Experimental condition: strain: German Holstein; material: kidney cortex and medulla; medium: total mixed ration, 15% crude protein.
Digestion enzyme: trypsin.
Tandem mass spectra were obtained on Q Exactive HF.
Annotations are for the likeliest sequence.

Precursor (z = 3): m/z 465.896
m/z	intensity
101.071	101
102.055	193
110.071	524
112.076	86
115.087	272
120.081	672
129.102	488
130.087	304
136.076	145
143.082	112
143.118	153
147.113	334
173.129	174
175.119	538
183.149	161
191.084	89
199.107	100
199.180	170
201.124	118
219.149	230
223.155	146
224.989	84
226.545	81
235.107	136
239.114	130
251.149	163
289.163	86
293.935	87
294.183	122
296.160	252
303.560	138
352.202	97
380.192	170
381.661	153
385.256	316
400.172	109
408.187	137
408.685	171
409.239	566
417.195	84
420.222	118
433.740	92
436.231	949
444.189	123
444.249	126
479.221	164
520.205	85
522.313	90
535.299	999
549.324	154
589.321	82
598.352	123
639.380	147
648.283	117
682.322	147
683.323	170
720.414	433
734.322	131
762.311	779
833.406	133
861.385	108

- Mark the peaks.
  [(120.081, "imm. F"), (175.119, "y_1"), (235.107, "a_2"), (289.163, "y_2"), (381.661, "b_6^2"), (436.231, "y_3"), (535.299, "y_4"), (648.283, "b_5"), (734.322, "a_6"), (762.311, "b_6"), (861.385, "b_7")]

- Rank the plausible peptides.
  1. DFRDNNVVFNR: 99%

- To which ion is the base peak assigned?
  The ion at m/z 535.299 is y_4, corresponding to the last 4 residues (VFNR), charge 1+.

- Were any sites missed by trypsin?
  1 in total, after R3.

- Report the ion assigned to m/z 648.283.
  Identity of m/z 648.283: b_5 - the first 5 residues (DFRDN), charge 1+.